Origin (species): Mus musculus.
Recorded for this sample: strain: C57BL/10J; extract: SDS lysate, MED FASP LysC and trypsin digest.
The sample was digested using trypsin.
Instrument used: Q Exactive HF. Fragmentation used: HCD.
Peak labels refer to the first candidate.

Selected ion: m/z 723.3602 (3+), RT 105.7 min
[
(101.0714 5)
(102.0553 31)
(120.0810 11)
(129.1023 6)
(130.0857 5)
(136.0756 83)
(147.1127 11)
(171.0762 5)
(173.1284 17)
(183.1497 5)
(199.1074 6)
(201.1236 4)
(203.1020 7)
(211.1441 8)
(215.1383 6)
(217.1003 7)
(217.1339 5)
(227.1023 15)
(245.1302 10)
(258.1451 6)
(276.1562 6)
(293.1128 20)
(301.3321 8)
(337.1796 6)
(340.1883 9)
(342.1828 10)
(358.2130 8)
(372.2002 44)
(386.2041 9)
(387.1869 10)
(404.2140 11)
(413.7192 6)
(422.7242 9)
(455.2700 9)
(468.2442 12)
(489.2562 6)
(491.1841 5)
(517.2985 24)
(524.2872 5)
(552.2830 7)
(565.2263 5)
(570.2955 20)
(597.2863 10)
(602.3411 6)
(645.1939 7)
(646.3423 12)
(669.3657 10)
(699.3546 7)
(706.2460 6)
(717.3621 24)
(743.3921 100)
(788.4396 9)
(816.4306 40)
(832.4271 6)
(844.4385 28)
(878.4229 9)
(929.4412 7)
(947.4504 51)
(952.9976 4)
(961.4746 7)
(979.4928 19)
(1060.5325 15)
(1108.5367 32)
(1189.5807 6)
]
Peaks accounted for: 101.0714 Imm-Q, 102.0553 Imm-E, 120.0810 Imm-F, 129.1023 y1-H2O, 130.0857 y1-NH3, 136.0756 Imm-Y, 147.1127 y1, 183.1497 PL-CO internal, 199.1074 TP internal, 211.1441 PL internal, 217.1003 LC internal, 217.1339 a2, 227.1023 PE internal, 245.1302 b2, 258.1451 y2-H2O, 276.1562 y2, 293.1128 YE internal, 340.1883 PEL internal, 342.1828 PLM internal, 358.2130 b3, 372.2002 y6^2+, 386.2041 y3-H2O, 387.1869 y3-NH3, 404.2140 y3, 413.7192 y7-H2O^2+, 422.7242 y7^2+, 455.2700 PLML internal, 468.2442 PELQ internal, 489.2562 b4, 517.2985 y4, 570.2955 PLMLD internal, 597.2863 PELQE internal, 602.3411 b5, 646.3423 y5, 669.3657 PLMLDV internal, 699.3546 b6-H2O, 717.3621 b6, 743.3921 y6, 788.4396 a7, 816.4306 b7, 844.4385 y7, 929.4412 y8-H2O, 947.4504 y8, 961.4746 b8-H2O, 979.4928 b8, 1060.5325 y9, 1108.5367 b9, 1189.5807 y10
First choice: FPLMLDVYELCTPELQEK, 99%
Formula: C99H154N20O30S2 | Theoretical neutral mass: 2167.0581 Da | Precursor error: +0.3 ppm | Matched intensity: 88% | Cleavages seen: 16 of 17 | Source protein: Ubiquitin carboxyl-terminal hydrolase 14 (Usp14, Q9JMA1) | Precursor neutral mass: 2167.059 Da